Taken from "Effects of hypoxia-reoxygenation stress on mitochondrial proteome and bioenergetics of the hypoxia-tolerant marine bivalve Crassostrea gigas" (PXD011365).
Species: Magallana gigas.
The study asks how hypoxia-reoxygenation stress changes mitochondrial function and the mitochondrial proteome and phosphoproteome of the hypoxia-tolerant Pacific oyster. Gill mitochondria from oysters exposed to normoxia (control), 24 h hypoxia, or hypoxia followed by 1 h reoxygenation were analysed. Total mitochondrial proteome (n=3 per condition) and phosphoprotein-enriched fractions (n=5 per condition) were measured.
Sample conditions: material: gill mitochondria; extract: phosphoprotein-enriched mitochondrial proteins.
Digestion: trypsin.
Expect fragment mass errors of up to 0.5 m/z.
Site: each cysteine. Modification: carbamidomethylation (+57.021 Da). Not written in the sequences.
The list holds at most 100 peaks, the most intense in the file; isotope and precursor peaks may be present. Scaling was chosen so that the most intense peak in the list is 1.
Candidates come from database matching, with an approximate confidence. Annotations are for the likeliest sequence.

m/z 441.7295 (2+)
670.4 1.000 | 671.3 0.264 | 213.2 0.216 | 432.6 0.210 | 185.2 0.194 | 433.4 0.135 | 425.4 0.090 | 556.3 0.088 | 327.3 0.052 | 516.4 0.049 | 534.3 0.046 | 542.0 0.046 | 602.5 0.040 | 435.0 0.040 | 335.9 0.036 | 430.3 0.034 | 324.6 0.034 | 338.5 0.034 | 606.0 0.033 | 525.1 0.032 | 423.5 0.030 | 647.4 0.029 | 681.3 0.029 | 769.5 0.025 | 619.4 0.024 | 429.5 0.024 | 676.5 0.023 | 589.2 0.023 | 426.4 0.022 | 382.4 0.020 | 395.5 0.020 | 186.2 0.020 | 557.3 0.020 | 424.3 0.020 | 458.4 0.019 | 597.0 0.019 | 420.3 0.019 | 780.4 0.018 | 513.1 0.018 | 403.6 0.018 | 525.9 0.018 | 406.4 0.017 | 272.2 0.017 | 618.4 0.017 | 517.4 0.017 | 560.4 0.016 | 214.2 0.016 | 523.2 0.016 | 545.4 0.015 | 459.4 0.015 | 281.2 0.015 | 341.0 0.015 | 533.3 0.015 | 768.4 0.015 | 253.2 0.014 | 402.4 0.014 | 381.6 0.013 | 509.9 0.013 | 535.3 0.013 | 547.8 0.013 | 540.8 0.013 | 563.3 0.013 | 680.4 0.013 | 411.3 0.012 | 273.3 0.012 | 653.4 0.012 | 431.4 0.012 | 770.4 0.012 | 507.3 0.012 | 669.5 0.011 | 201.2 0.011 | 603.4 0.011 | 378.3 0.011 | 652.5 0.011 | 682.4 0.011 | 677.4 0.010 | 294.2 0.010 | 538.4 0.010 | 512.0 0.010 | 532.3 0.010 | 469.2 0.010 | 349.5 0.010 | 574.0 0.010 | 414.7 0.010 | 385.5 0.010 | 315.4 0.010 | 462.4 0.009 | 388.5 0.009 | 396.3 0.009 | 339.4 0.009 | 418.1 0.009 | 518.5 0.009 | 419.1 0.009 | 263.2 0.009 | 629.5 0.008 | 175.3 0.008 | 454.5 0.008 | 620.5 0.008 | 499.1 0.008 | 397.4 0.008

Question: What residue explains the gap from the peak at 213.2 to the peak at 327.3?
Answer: Gap 114.1: asparagine (N), residue mass 114.0.

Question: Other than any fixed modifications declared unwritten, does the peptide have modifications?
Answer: No.

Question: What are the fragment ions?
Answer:
  670.4 y5
  671.3 y5 isotope
  213.2 b2
  432.6 prec-H2O 2+
  185.2 a2
  425.4 y3
  556.3 y4
  327.3 b3
  335.9 y5 2+
  769.5 y6
  426.4 y3 isotope
  557.3 y4 isotope
  770.4 y6 isotope

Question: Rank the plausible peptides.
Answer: LVNMSYR
Estimated probability: 0.99

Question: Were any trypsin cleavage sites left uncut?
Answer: No site was missed.